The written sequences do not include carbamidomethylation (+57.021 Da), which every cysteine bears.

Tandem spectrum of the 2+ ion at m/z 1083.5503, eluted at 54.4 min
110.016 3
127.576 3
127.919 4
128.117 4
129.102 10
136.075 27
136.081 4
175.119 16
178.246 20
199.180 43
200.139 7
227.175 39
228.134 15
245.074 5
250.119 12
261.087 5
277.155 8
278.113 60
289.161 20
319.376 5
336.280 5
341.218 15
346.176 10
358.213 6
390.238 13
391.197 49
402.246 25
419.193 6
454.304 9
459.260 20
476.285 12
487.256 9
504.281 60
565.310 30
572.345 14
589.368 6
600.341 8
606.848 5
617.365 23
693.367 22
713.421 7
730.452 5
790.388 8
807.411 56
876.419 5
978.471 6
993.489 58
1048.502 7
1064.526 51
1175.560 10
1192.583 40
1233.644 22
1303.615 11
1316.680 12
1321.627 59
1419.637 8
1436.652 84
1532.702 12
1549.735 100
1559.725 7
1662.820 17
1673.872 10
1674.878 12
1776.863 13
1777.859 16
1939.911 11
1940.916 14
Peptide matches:
  IIYNILDEQAWNQYLNR (99%)
Modified residues: none
Monoisotopic mass: 2165.0906 Da
Error: -2.1 ppm
Matched intensity: 84%
Bond coverage: 15 of 16
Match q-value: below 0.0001
Measured neutral mass: 2165.086 Da
Ions assigned: y1 at 175.119, y2 at 289.161, y3 at 402.246, y4 at 565.310, y5 at 693.367, y6 at 807.411, y7 at 993.489, y8 at 1064.526, y9 at 1192.583, y10 at 1321.627, y11 at 1436.652, y12 at 1549.735, y13 at 1662.820, y14 at 1776.863, y15 at 1939.911, b2 at 227.175, b3 at 390.238, b4 at 504.281, b5 at 617.365, b6 at 730.452, y6-NH3 at 790.388, y9-NH3 at 1175.560, y10-H2O at 1303.615, y11-NH3 at 1419.637, y12-NH3 at 1532.702, b4-NH3 at 487.256, b5-NH3 at 600.341, b6-NH3 at 713.421, a2 at 199.180, a4 at 476.285, a5 at 589.368, NI-CO internal at 200.139, NI internal at 228.134, DE internal at 245.074, YN-CO internal at 250.119, IY internal at 277.155, YN internal at 278.113, NIL internal at 341.218, IYN internal at 391.197, immonium Y at 136.075, y14 13C at 1777.859, y15 13C at 1940.916

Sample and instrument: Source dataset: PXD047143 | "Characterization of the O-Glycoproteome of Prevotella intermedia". Biological source: Prevotella intermedia ATCC 25611 = DSM 20706. The sample: strain: ATCC 25611. Proteins were digested with trypsin. What were the spectra measured on? Orbitrap Fusion Lumos.